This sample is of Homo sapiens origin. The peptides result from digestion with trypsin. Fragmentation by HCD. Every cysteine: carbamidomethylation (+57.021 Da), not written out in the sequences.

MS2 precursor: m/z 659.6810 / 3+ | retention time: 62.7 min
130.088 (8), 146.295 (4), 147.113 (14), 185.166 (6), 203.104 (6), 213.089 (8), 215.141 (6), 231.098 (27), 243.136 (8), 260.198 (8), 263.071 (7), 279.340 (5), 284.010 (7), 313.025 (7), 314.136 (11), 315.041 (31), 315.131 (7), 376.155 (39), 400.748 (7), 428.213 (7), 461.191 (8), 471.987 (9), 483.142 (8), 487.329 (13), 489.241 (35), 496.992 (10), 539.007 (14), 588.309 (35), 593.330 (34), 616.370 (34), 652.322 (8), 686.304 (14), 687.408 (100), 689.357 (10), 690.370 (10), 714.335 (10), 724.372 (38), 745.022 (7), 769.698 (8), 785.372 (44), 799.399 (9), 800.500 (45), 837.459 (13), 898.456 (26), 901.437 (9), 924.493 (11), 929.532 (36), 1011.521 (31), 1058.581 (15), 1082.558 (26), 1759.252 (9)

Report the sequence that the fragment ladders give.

The precursor m/z of 659.6810 at charge 3+ translates to a neutral mass of 1976.021 Da.

y series, C-terminal residue first, counted from water plus a proton (19.018):
y1 147.113: +128.095 = K
y2 260.198: +113.085 = L/I
y4 487.329: +227.131 = a gap that fits A + R, or L/I + N, or Q + V (order open)
y5 616.370: +129.041 = E
y6 687.408: +71.038 = A
y7 800.500: +113.092 = L/I
y8 929.532: +129.032 = E
y9 1058.581: +129.049 = E
From: last y ion; to: whole peptide (MH+); difference: 918.45 = a gap, left open

For the b series, read from the N-terminus and start from a proton (1.007):
b2 263.071: +262.064 = a gap that fits D + M(+15.99), or M + M (order open)
b3 376.155: +113.084 = L/I
b4 489.241: +113.086 = L/I
b5 588.309: +99.068 = V
b6 689.357: +101.048 = T

Given the precursor mass, the b ion at 689.357 and the y ion at 1058.581 break bonds that are 230.10 apart: a gap that fits E + T, or M + V (order open)

Result: [262.064 Da]LLVT[230.10 Da]EELAE[227.131 Da]LK, incomplete where a mass is shown. L stands for leucine or isoleucine, which have the same mass.

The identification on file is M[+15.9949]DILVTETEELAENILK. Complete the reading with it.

M[+15.9949]D accounts for the 262.064 gap (calc. 262.062).
ET accounts for the 230.10 gap (calc. 230.090).
NI accounts for the 227.131 gap (calc. 227.127).
Total: 1976.002 Da calculated, 1976.021 Da from the precursor.

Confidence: 0.99
Matched peaks: y1 (147.113), y2 (260.198), y4 (487.329), y5 (616.370), y6 (687.408), y7 (800.500), y7^2+ (400.748), y8 (929.532), y9 (1058.581), b2 (263.071), b3 (376.155), b4 (489.241), b5 (588.309), b6 (689.357), y1-17 (130.088), b8-18 (901.437), internal-TE-28 (203.104), internal-TE-18 (213.089), internal-EL-28 (215.141), internal-TE (231.098), internal-EL (243.136), internal-AEN (315.131), internal-LAEN (428.213), internal-TETE (461.191)